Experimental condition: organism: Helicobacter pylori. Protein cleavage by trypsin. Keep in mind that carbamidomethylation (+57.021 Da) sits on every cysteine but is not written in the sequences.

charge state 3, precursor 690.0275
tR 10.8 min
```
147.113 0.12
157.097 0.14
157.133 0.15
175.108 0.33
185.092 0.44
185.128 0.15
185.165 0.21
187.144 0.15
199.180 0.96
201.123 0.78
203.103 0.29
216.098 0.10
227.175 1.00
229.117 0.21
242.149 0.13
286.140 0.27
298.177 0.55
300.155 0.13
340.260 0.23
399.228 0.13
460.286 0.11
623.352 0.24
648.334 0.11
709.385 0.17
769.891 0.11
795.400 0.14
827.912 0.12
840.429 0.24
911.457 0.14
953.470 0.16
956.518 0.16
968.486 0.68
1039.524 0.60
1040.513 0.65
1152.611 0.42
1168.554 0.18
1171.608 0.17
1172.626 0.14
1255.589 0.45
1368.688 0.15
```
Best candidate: TTLVDGLLSQSGTFSEREK
Estimated probability: 0.90
PTMs: none
Molecular formula: C88H146N24O33
Theoretical neutral mass: 2067.0484 Da
Intensity explained: 35%
Bonds covered: 11 of 18
Neutral mass: 2067.061 Da
Order taken from the database: L3-D5, G6-L7, S15-E18
Peak identities:
- y1, 147.11
- y5, 648.33
- y6, 795.40
- y8, 953.47
- y9, 1040.51
- y10, 1168.55
- y11, 1255.59
- y12, 1368.69
- y14++, 769.89
- b2, 203.10
- b12, 1172.63
- b2-H2O, 185.09
- b3-H2O, 298.18
- a2, 175.11
- internal DGL, 286.14